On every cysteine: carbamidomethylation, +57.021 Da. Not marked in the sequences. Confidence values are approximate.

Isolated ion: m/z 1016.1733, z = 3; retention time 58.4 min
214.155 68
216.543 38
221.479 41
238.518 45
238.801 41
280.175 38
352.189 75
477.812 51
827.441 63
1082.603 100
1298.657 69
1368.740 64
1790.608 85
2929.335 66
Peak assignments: 214.16 a2, 827.44 y7, 1082.60 y10, 1298.66 y12
Potential peptides:
* QILVHADEFVHAGEAMTDGVVSSHDILR: 60%

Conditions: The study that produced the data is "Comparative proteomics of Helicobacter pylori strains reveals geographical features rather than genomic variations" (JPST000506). Conditions of this sample: organism: Helicobacter pylori. The peptides result from digestion with trypsin.